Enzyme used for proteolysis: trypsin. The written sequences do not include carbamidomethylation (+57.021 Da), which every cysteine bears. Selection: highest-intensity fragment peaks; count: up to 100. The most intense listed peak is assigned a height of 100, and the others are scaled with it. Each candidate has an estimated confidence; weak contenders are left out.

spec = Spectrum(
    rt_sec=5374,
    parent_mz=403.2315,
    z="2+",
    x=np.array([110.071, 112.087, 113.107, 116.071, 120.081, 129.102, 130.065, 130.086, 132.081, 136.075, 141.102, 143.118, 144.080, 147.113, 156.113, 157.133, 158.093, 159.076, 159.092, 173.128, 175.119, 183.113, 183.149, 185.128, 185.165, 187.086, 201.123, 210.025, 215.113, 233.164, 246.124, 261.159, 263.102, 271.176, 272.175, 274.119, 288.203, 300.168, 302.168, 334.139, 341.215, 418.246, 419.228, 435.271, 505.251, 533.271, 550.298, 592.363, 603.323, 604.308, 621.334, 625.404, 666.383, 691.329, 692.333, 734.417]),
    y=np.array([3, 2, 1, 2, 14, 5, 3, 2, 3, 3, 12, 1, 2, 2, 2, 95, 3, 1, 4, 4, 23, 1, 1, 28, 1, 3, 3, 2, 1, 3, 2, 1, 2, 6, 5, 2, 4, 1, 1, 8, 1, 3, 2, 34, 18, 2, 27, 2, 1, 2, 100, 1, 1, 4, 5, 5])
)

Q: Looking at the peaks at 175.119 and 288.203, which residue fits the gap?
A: The gap equals 113.084 and corresponds to leucine or isoleucine (L/I), which has a residue mass of 113.084.

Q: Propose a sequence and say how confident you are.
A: ALADFIR
How sure: near certain, 99%

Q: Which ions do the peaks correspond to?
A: 112.087 imm. R-NH3; 120.081 imm. F; 157.133 a2; 158.093 y1-NH3; 175.119 y1; 185.128 b2; 233.164 internal FI-CO; 261.159 internal FI; 263.102 internal DF; 271.176 y2-NH3; 288.203 y2; 302.168 y5-H2O++; 334.139 internal ADF; 418.246 y3-NH3; 435.271 y3; 533.271 y4-NH3; 550.298 y4; 603.323 y5-H2O; 604.308 y5-NH3; 621.334 y5; 734.417 y6

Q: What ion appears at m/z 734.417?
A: The peak at m/z 734.417 is y6: the last 6 residues (LADFIR), charge 1+.